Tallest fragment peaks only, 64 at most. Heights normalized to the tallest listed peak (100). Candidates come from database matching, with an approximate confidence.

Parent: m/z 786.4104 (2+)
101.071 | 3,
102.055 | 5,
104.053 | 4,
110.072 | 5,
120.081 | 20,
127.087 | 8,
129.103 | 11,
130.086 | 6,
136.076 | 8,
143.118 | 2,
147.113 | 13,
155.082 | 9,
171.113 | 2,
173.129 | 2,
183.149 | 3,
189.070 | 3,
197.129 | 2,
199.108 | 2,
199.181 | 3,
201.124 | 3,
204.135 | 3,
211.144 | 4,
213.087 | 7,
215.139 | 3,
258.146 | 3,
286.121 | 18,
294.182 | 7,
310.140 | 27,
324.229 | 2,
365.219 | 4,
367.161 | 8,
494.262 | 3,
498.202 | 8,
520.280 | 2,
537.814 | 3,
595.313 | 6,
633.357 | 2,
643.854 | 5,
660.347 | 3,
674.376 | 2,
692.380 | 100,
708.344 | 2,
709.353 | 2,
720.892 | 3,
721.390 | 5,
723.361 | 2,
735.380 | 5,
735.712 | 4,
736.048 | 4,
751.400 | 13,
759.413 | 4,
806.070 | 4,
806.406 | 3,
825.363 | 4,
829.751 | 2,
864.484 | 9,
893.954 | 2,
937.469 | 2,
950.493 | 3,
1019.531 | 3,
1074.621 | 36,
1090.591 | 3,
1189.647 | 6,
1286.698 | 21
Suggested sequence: MGPPDPILGVTEAFK (prob. 99%)
Mods: none
Monoisotopic mass: 1570.8065 Da
Precursor mass error: -0.2 ppm
Explained intensity: 82%
Cleavages seen: 12 of 14
Source protein: Aspartate aminotransferase, mitochondrial (GOT2, P00505)
Taxon: Homo sapiens
Observed mass: 1570.806 Da
Order not fixed by the main ion series: P6-I7, G9-V10
Matched peaks:
102.055	E immonium
104.053	M immonium
120.081	F immonium
127.087	int(GP-CO)
129.103	y1-H2O
130.086	y1-NH3
143.118	int(LG-CO)
147.113	y1
155.082	int(GP)
171.113	int(LG)
173.129	int(VT-CO)
183.149	int(PI-CO)
189.070	b2
201.124	int(VT)
211.144	int(PI)
213.087	int(PD)
258.146	int(GVT)
286.121	b3
294.182	y2
310.140	int(PPD)
324.229	int(PIL)
365.219	y3
367.161	int(GPPD)
494.262	y4
498.202	b5
520.280	int(PPDPI)
537.814	y10²⁺
595.313	y5
643.854	y12²⁺
692.380	y13²⁺
708.344	b7
720.892	y14²⁺
721.390	y14²⁺+i
751.400	y7
864.484	y8
1074.621	y10
1189.647	y11
1286.698	y12

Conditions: The analysed material came from Homo sapiens. The sample: method: Q Exactive, LC-MS/MS. The peptide ions were fragmented by HCD.